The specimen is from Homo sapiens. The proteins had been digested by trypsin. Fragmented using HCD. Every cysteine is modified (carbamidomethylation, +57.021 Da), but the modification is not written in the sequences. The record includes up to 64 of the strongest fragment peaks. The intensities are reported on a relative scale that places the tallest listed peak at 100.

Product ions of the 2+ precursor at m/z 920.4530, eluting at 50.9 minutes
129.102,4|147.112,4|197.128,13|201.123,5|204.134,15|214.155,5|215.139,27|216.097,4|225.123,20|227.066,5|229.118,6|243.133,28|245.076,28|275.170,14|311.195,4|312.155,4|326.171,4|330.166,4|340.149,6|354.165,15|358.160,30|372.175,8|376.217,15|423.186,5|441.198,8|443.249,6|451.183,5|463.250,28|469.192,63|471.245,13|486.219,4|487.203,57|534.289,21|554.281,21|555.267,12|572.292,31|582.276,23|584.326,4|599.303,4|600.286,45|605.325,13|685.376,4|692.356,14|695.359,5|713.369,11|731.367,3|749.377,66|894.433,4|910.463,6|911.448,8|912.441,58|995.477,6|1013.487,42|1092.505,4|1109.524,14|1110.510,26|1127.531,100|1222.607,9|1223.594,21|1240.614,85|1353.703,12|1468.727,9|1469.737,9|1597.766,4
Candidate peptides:
- Q(deam)LEDIINTYGSAASTAGK (prob. 99%)
Mods: deamidation on Q1 | Chemical formula: C78H126N20O31 | Monoisotopic mass: 1838.8898 Da | Error: +0.9 ppm | Source protein: Beta-taxilin (TXLNB, Q8N3L3) | Position in protein: 62-79 | Observed mass: 1838.891 Da
Identified fragments:
y_1 +K	147.112
y_2 +G	204.134
y_3 +A	275.170
y_4 +T	376.217
y_5 +S	463.250
y_6 +A	534.289
y_7 +A	605.325
y_8 +S	692.356
y_9 +G	749.377
y_10 +Y	912.441
y_11 +T	1013.487
y_12 +N	1127.531
y_13 +I	1240.614
y_14 +I	1353.703
y_15 +D	1468.727
y_16 +E	1597.766
b_2 +Q(deam)L	243.133
b_3 +E	372.175
b_4 +D	487.203
b_5 +I	600.286
b_6 +I	713.369
y_1-18	129.102
y_9-18	731.367
y_10-18	894.433
y_11-18	995.477
y_12-18	1109.524
y_12-17	1110.510
y_12-18(2+)	555.267
y_13-18	1222.607
y_13-17	1223.594
b_2-18	225.123
b_3-18	354.165
b_4-18	469.192
b_5-18	582.276
b_6-18	695.359
a_2	215.139
a_5	572.292
a_6	685.376
precursor-18(2+)	911.448
internal-DI-28	201.123
internal-NT	216.097
internal-ED-18	227.066
internal-DI	229.118
internal-ED	245.076
internal-LED-18	340.149
internal-LED	358.160
internal-LEDI	471.245
y_15+i	1469.737